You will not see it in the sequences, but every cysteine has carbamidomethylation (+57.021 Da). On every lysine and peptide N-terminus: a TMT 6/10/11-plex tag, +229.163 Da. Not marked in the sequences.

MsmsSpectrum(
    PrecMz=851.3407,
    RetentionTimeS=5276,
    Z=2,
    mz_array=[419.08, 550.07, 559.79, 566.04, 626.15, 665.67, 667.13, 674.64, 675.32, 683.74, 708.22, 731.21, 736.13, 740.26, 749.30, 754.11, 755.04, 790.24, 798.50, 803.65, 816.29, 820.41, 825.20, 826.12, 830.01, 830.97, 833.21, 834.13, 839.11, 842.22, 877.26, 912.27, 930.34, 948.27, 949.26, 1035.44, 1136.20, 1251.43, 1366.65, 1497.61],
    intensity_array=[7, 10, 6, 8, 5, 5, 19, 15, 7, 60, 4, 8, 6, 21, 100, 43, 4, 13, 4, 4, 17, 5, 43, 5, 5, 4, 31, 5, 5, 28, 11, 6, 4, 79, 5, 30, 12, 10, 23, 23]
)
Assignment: NDDTDSASTDDMW
How sure: confident, 99%
Modified residues: only the fixed ones
Molecular formula: C65[13C]4H101N16[15N]O31S
Theoretical neutral mass: 1700.6675 Da
Intensity explained: 54%
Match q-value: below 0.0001
Order not fixed by the main ion series: N1-T4
Matched peaks:
y4 566.04
y5 667.13
b4 675.32
y6-H2O 736.13
y6 754.11
y6 isotope 755.04
b5 790.24
y7 825.20
y7 isotope 826.12
prec-H2O 2+ 842.22
b6 877.26
y8 912.27
b7-H2O 930.34
b7 948.27
b7 isotope 949.26
b8 1035.44
b9 1136.20
b10 1251.43
b11 1366.65
b12 1497.61

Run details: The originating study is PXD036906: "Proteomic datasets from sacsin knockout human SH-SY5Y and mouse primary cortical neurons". Sample origin: Mus musculus. The proteins had been digested by trypsin. Peptides were fragmented with CID. Fragment m/z values are accurate only to about 0.5.